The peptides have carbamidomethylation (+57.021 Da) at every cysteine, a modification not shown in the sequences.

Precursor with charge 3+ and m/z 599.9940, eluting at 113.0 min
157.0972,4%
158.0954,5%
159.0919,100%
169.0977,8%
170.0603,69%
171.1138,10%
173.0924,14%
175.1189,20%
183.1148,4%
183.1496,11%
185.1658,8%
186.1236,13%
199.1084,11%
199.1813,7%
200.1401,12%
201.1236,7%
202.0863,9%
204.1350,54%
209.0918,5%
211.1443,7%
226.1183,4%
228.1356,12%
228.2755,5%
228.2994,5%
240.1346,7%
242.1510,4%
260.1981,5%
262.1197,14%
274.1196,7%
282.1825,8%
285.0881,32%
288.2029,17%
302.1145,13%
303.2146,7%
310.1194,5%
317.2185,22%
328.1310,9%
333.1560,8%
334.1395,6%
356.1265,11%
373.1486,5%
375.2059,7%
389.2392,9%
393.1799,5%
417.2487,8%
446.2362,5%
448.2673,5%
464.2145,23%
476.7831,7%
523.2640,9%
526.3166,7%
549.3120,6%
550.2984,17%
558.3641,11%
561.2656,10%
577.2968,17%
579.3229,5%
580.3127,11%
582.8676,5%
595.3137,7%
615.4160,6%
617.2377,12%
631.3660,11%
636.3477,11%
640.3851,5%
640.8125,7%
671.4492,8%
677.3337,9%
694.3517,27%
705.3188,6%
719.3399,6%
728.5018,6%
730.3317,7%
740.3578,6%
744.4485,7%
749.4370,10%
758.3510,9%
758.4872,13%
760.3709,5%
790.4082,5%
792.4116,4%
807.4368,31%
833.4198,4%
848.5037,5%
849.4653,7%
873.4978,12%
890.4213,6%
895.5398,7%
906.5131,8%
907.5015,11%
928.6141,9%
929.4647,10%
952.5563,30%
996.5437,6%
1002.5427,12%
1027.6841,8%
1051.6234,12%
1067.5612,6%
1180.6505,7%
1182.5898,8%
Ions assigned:
ion	m/z
y2 +GK	204.1350
y3 +I	317.2185
y6 +GAI	558.3641
y7 +L	671.4492
y8 +S	758.4872
y9 +H	895.5398
y9^2	448.2673
y10 +G	952.5563
y10^2	476.7831
y11 +V	1051.6234
y11^2	526.3166
y12^2 +L	582.8676
b2 +WD	302.1145
b3 +A	373.1486
y2-H2O	186.1236
y13-NH3^2	631.3660
b5-NH3	617.2377
b6-NH3	730.3317
b12-NH3^2	640.8125
a2	274.1196
int. LGA	242.1510
int. AFN	333.1560
int. DAF	334.1395
int. FNL	375.2059
W immonium	159.0919
Assignment: WDAFNLVGHSLGAIIGK
Confidence: confident
Formula: C84H128N22O22; Calculated monoisotopic mass: 1796.9574 Da; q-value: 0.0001; Taxon: Bombyx mori; Residues whose order the peaks leave open: W1-D2, F4-N5, G12-I14, G16-K17

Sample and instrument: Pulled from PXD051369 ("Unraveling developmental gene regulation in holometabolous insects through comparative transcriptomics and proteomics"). The specimen is from Bombyx mori. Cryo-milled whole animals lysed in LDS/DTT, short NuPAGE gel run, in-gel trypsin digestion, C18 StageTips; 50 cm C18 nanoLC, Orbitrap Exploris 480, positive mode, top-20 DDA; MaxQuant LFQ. Sample details: material: whole animal; time: egg, freshly laid (white); stage: egg. enzyme=trypsin. Run on Orbitrap Exploris 480, fragmented with HCD.